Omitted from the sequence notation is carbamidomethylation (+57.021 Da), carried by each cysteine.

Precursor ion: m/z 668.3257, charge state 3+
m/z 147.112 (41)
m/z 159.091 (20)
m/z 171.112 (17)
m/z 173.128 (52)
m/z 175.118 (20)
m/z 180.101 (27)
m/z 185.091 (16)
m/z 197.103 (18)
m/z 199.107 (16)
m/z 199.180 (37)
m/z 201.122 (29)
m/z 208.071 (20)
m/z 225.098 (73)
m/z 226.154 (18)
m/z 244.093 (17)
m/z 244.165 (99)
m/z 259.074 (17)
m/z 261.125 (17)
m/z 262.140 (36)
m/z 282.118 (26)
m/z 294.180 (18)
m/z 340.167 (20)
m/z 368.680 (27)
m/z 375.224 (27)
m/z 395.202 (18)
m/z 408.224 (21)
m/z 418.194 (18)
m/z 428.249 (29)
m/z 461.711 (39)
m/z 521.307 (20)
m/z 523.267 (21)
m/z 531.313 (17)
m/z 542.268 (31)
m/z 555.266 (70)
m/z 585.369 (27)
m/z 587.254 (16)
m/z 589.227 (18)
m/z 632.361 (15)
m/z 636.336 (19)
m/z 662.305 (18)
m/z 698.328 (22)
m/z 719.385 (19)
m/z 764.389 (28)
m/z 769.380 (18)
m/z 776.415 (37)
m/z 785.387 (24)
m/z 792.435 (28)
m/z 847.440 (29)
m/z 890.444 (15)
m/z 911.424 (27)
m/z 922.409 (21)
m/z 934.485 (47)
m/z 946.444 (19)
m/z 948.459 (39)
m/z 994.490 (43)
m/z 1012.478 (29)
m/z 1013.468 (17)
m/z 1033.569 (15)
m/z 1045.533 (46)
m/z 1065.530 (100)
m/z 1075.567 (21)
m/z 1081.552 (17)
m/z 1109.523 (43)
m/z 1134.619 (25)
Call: SHGIFHGADFGTGSTGVLDK (0.99)
Modifications: none
Formula: C88H131N25O29
Monoisotopic mass: 2001.9545 Da
Protein match: CPD (MEDL_19224, A0A8S3RAL8)
Organism: Mytilus edulis
Precursor neutral mass: 2001.955 Da
Peak assignments:
ion	m/z
y1	147.11
y2	262.14
y3	375.22
y5	531.31
y6	632.36
y7	719.39
y8	776.42
y10	934.49
y11	1081.55
b2	225.10
b3	282.12
b4	395.20
b5	542.27
b6^2	340.17
b7^2	368.68
b9	922.41
b9^2	461.71
a2	197.10
GAD internal	244.09

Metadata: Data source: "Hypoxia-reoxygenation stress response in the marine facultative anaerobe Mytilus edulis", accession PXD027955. The sample comes from Mytilus edulis. Experimental condition: material: digestive gland mitochondria; extract: phosphoprotein enrichment; treatment: normoxic control. The protease here was trypsin. The mass spectrometer used for acquisition was Q Exactive.